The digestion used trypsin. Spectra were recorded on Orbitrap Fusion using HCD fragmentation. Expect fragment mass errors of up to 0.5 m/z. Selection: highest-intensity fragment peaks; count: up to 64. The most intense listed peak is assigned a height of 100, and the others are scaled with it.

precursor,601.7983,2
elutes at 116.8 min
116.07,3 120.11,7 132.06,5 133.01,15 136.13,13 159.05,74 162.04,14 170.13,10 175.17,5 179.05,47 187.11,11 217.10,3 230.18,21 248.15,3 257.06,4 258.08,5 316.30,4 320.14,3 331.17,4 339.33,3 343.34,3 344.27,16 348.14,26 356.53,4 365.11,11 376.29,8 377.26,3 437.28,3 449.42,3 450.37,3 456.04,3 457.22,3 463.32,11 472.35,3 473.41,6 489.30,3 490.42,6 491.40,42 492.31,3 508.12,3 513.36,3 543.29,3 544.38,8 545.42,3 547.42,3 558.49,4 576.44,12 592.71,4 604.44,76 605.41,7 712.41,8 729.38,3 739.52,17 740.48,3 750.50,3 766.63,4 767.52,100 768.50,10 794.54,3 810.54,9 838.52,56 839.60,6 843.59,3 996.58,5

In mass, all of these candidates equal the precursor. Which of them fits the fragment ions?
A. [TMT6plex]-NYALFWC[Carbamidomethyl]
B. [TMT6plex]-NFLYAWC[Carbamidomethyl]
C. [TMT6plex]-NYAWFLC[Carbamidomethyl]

Answer: B
Matching b and y ions: 4 for A, 8 for B and 2 for C.

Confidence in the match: 0.98
What each peak is: 179.05 y1, 365.11 y2, 712.41 y5, 344.27 b1, 491.40 b2, 604.44 b3, 767.52 b4, 838.52 b5, 162.04 y1-NH3, 348.14 y2-NH3, 473.41 b2-H2O, 750.50 b4-NH3, 316.30 a1, 463.32 a2, 576.44 a3, 739.52 a4, 810.54 a5, 996.58 a6, 120.11 immonium F, 136.13 immonium Y, 159.05 immonium W, 492.31 b2 M+1, 605.41 b3 M+1, 768.50 b4 M+1, 839.60 b5 M+1